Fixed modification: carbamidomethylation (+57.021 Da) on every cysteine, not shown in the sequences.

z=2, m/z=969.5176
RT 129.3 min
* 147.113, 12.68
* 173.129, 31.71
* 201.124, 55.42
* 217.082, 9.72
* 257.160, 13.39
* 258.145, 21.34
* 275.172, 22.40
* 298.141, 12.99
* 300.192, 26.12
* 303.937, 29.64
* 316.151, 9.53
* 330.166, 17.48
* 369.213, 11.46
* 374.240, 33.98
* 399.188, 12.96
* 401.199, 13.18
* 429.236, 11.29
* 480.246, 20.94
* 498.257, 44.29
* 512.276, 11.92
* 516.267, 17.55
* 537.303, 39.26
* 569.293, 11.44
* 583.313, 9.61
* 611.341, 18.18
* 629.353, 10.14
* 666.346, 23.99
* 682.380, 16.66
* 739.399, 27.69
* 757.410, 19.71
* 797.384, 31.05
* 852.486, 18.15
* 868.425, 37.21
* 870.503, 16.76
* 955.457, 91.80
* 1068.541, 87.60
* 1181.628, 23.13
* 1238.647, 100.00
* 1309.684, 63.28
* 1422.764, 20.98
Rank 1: SIVSELAGLLSAMEYVQK
Probability correct: 99%
Molecular formula: C86H144N20O28S
Bonds covered: 15 of 17
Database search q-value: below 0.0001
Protein: Signal transducer and activator of transcription 3 (Stat3, P42227)
Species: Mus musculus
Labelled peaks: 1238.647 (y(11)), 955.457 (y(8)), 1068.541 (y(9)), 1309.684 (y(12)), 201.124 (b(2)), 498.257 (b(5)-18), 537.303 (y(4)), 868.425 (y(7)), 374.240 (y(3)), 173.129 (a(2)), 797.384 (y(6)), 739.399 (b(8)-18), 300.192 (b(3)), 666.346 (y(5)), 1181.628 (y(10)), 275.172 (y(2)), 258.145 (y(2)-17), 1422.764 (y(13)), 757.410 (b(8)), 611.341 (b(6)-18), 852.486 (b(9)-18), 516.267 (b(5)), 330.166 (int. SEL), 682.380 (b(7)-18), 257.160 (y(2)-18), 298.141 (int. VSE-18), 147.113 (y(1)), 369.213 (b(4)-18), 429.236 (int. IVSE), 629.353 (b(6)), 217.082 (int. SE), 316.151 (int. VSE)

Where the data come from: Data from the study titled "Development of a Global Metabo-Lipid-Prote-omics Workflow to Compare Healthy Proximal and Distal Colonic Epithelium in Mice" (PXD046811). Biological source: Mus musculus. Experimental condition: genotype: wild type; health: healthy. Proteins were digested with trypsin. Which instrument and fragmentation? Q Exactive HF-X and HCD.